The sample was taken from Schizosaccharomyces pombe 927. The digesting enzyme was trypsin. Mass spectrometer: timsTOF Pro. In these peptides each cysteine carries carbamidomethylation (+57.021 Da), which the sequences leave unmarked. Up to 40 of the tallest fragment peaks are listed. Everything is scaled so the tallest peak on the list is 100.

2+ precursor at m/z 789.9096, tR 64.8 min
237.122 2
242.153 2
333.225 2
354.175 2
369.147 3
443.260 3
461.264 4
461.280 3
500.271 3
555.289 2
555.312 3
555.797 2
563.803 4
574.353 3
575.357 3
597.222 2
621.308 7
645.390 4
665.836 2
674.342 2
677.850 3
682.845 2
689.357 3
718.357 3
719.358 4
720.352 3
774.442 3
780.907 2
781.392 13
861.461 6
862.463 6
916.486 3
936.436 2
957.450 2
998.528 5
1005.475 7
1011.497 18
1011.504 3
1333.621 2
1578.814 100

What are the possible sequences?
[-17.0265]-QLLDQHSEALQSVK, probability 99%

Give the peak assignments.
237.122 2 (?)
242.153 2 (?)
333.225 2 (?)
354.175 2 (?)
369.147 3 (?)
443.260 3 (y4-H2O)
461.264 4 (y4)
461.280 3 (?)
500.271 3 (?)
555.289 2 (y10-NH3^2)
555.312 3 (?)
555.797 2 (?)
563.803 4 (y10^2)
574.353 3 (y5)
575.357 3 (?)
597.222 2 (?)
621.308 7 (y11^2)
645.390 4 (y6)
665.836 2 (?)
674.342 2 (?)
677.850 3 (y12^2)
682.845 2 (?)
689.357 3 (?)
718.357 3 (b6)
719.358 4 (?)
720.352 3 (?)
774.442 3 (y7)
780.907 2 (parent-H2O^2)
781.392 13 (parent-NH3^2)
861.461 6 (y8)
862.463 6 (y8 M+1)
916.486 3 (?)
936.436 2 (?)
957.450 2 (?)
998.528 5 (y9)
1005.475 7 (b9)
1011.497 18 (?)
1011.504 3 (?)
1333.621 2 (b12)
1578.814 100 (parent)